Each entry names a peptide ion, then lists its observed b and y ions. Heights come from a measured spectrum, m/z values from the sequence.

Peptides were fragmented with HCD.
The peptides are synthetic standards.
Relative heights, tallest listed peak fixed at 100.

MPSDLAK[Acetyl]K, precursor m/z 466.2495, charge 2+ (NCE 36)
[
147.113 : 16 y1
229.101 : 4 b2
317.218 : 75 y2
388.255 : 43 y3
400.729 : 53 y7++
431.159 : 2 b4
501.340 : 34 y4
616.366 : 32 y5
703.398 : 100 y6
800.451 : 43 y7
]

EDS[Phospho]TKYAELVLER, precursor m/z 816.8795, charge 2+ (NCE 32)
[
175.119 : 20 y1
245.077 : 2 b2
304.162 : 5 y2
417.246 : 15 y3
516.314 : 12 y4
560.822 : 9 y9++
611.346 : 10 y10++
629.398 : 18 y5
694.845 : 3 y11++
758.441 : 23 y6
829.478 : 62 y7
992.541 : 100 y8
1120.636 : 13 y9
1221.684 : 8 y10
]

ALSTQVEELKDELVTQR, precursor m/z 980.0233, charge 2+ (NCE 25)
[
404.225 : 33 y3
860.447 : 67 y7
887.963 : 67 y15++
971.504 : 100 b9
988.542 : 33 y8
1359.711 : 67 y11
]

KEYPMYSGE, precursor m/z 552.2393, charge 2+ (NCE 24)
[
148.060 : 66 y1
205.082 : 89 y2
258.145 : 7 b2
292.114 : 76 y3
406.686 : 5 b6++
421.208 : 100 b3
450.202 : 6 b7++
455.177 : 32 y4
478.713 : 2 b8++
518.261 : 7 b4
586.218 : 8 y5
649.301 : 58 b5
683.271 : 94 y6
812.365 : 85 b6
846.334 : 12 y7
899.397 : 59 b7
956.418 : 32 b8
]

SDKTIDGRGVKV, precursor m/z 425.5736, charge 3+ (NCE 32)
[
118.086 : 49 y1
203.066 : 21 b2
246.181 : 19 y2
308.200 : 100 y6++
331.161 : 21 b3
365.714 : 6 y7++
422.256 : 24 y8++
432.209 : 36 b4
465.736 : 8 b9++
472.780 : 39 y9++
515.270 : 11 b10++
536.827 : 17 y10++
579.317 : 16 b11++
615.394 : 30 y6
660.320 : 17 b6
730.421 : 82 y7
843.505 : 24 y8
944.552 : 24 y9
]

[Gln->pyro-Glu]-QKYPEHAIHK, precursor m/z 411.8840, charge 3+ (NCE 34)
[
147.113 : 60 y1
240.134 : 100 b2
284.172 : 61 y2
303.180 : 22 y5++
383.680 : 15 b6++
397.256 : 16 y3
403.198 : 65 b3
416.227 : 81 y7++
468.293 : 32 y4
497.759 : 21 y8++
500.250 : 17 b4
605.352 : 36 y5
629.293 : 21 b5
734.394 : 16 y6
831.447 : 10 y7
837.389 : 15 b7
950.473 : 10 b8
]

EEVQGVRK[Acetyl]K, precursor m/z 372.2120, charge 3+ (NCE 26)
[
147.113 : 3 y1
237.163 : 3 y3++
259.092 : 2 b2
286.698 : 3 y4++
315.208 : 100 y5++
317.218 : 2 y2
379.238 : 58 y6++
428.772 : 67 y7++
473.319 : 5 y3
493.293 : 7 y8++
572.388 : 2 y4
629.409 : 29 y5
757.468 : 5 y6
]

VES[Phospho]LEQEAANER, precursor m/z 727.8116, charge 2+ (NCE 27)
[
175.119 : 10 y1
229.118 : 28 b2
304.162 : 11 y2
396.117 : 15 b3
409.194 : 4 y7++
418.204 : 29 y3
473.715 : 4 y8++
489.242 : 42 y4
509.201 : 1 b4
530.257 : 1 y9++
560.279 : 65 y5
638.243 : 9 b5
678.277 : 3 y11++
689.321 : 60 y6
766.302 : 4 b6
817.380 : 100 y7
895.344 : 4 b7
946.422 : 79 y8
966.382 : 3 b8
1037.419 : 2 b9
1059.506 : 18 y9
1226.505 : 21 y10
1355.547 : 1 y11
]

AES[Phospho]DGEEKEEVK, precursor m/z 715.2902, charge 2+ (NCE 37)
[
147.113 : 100 y1
201.087 : 28 b2
246.181 : 57 y2
375.224 : 16 y3
474.238 : 18 y8++
504.266 : 31 y4
632.361 : 28 y5
761.404 : 29 y6
947.468 : 34 y8
1062.495 : 16 y9
]

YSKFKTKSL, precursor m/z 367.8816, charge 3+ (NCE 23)
[
132.102 : 3 y1
219.134 : 4 y2
251.103 : 2 b2
327.684 : 2 b5++
426.271 : 12 y7++
442.255 : 5 b7++
448.277 : 7 y4
469.787 : 100 y8++
485.771 : 5 b8++
526.266 : 1 b4
576.372 : 3 y5
723.440 : 11 y6
]